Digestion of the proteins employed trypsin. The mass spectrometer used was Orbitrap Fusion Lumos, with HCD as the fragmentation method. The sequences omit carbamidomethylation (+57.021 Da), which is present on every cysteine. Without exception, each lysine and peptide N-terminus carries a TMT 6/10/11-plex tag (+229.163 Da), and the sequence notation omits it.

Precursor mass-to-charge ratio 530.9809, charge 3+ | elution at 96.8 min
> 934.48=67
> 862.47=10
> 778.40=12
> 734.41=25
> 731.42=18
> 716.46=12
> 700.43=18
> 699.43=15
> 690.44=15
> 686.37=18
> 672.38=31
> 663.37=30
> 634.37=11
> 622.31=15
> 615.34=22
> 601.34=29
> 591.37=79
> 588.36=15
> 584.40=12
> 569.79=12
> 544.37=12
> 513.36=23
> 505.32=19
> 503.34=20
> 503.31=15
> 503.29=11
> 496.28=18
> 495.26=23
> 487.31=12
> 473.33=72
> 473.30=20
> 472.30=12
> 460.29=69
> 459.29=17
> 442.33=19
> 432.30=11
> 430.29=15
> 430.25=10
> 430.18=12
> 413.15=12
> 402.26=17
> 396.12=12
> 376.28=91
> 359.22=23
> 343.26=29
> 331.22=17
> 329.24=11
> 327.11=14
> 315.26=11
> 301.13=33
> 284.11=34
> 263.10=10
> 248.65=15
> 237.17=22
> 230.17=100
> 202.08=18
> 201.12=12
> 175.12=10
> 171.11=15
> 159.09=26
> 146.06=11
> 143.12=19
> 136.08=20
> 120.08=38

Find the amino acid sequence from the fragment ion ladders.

Taking the precursor at m/z 530.9809 with its charge of 3+, we get a neutral mass of 1589.921 Da.

y ladder, read from the C-terminal end, beginning with water plus a proton (19.018):
y1 376.28: +357.26 = K(+229.16)
y2 473.33: +97.05 = P
y3 544.37: +71.04 = A
Spacing between the final y ion and MH+: 1046.56 = a gap of unknown composition

Reading the b ions from the N-terminus, with a proton (1.007) as the start:
b1 359.22: +358.21 = E with the terminal +229.16
b2 472.30: +113.08 = L/I
b3 601.34: +129.04 = E
b4 672.38: +71.04 = A
b6 934.48: +262.10 = a gap (could be D + F, or M + M, in either order)

b 934.48 plus y 544.37 differs from the neutral mass plus two protons by 113.09 = L/I

From these steps alone: ELEA<262.10>LAPK. Any L could be I.

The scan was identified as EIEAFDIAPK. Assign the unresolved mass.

262.10 = FD (calculated 262.095)
Peptide mass: 1589.907 Da (calculated).

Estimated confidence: high
Fragment ions: 376.28 -> y1 | 473.33 -> y2 | 237.17 -> y2²⁺ | 544.37 -> y3 | 359.22 -> b1 | 472.30 -> b2 | 601.34 -> b3 | 672.38 -> b4 | 934.48 -> b6 | 331.22 -> a1 | 120.08 -> F immonium | 230.17 -> cleaved tag